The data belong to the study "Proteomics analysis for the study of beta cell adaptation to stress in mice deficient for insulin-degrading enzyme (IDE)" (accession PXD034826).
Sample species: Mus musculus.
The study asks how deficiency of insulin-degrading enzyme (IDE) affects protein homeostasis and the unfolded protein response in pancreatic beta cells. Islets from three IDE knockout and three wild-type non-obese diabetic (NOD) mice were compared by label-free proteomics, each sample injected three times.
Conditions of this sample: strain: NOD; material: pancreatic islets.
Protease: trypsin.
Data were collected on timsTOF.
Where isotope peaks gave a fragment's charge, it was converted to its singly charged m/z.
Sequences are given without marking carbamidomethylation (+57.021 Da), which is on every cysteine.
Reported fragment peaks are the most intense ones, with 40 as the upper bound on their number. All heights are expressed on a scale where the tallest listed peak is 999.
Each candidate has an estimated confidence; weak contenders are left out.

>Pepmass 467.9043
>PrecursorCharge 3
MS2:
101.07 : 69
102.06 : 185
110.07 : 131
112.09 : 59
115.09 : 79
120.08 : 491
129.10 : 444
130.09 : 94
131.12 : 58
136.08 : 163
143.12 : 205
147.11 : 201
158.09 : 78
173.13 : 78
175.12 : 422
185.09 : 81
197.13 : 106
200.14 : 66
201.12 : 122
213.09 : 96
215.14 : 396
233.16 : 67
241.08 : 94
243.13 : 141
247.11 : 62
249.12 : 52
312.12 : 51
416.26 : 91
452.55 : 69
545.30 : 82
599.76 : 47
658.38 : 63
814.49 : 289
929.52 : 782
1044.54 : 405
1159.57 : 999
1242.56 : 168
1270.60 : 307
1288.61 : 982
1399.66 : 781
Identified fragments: y1 +R 175.12, y3 +QI 416.26, y4 +E 545.30, y5 +L 658.38, y6 +R 814.49, y7 +D 929.52, y8 +D 1044.54, y9 +D 1159.57, y10 +E 1288.61, b2 +LE 243.13, y1-NH3 158.09, y10-H2O 1270.60, a2 215.14, Imm-Q 101.07, Imm-E 102.06, Imm-R-NH3 112.09
Assignment: LEDDDRLEQIR
Confidence: 99%
Chemical formula: C57H96N18O23 | Calculated mass: 1400.6896 Da | Precursor mass error: +1.1 ppm | Bonds covered: 9 of 10 | Measured neutral mass: 1400.691 Da | Peptide ends: one end was not made by the enzyme